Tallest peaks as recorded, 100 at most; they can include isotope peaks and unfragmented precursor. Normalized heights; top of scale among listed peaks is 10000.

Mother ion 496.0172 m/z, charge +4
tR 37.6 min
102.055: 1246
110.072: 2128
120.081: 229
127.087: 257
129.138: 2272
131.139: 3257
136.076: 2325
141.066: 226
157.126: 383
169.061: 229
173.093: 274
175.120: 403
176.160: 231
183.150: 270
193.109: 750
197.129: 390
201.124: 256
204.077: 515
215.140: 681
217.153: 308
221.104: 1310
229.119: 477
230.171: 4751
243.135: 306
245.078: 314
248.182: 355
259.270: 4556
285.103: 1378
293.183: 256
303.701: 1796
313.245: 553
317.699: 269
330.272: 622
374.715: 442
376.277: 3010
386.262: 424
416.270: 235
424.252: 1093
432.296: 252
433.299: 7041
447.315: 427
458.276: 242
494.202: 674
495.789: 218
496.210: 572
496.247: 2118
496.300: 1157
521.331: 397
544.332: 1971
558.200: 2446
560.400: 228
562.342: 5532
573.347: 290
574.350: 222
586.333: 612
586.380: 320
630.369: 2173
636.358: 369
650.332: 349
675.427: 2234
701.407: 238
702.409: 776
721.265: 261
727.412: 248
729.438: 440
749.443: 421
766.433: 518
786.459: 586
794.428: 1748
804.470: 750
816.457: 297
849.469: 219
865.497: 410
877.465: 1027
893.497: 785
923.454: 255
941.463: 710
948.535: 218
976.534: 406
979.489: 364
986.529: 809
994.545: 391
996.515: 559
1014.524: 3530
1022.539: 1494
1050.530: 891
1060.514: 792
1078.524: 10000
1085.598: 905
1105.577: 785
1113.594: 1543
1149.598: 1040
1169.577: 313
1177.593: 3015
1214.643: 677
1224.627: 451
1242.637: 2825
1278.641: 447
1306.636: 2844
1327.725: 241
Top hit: HM[Oxidation]GTDYK[TMT6plex]VEIEGK[TMT6plex]
P(correct): 99%
Other contenders: n/a
Modified residues: oxidation on M2, a TMT 6/10/11-plex tag on K7 and a TMT 6/10/11-plex tag on K13; Calculated monoisotopic mass: 1980.0392 Da; Error: +0.2 ppm; Share of listed intensity explained: 65%; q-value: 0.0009; Organism: Bacillus subtilis; Neutral mass: 1980.040 Da
What each peak is:
1078.524: b7
433.299: y2
562.342: y3
230.171: intact tag
1014.524: b7-CH4SO
131.139: reporter ion
1177.593: b8
376.277: y1
1306.636: b9
1242.637: b9-CH4SO
558.200: b5
136.076: Y immonium
129.138: reporter ion
675.427: y4
110.072: H immonium
544.332: y3-H2O
1113.594: b8-CH4SO
285.103: b2
221.104: b2-CH4SO
102.055: E immonium
1149.598: a8
1050.530: a7
1060.514: b7-H2O
804.470: y5
215.140: int(EI-CO)
494.202: b5-CH4SO
786.459: y5-H2O
229.119: int(VE)
1278.641: a9
749.443: int(YK[TMT6plex]VE)
521.331: int(YK[TMT6plex])
636.358: int(DYK[TMT6plex])
586.380: int(K[TMT6plex]VE)
217.153: y2^2+
243.135: int(EI)
721.265: b6
201.124: int(VE-CO)
416.270: y2-NH3

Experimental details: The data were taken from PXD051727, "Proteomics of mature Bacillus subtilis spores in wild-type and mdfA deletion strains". The sample under study is from Bacillus subtilis PY79. The digestion used trypsin. Which instrument? Orbitrap Fusion.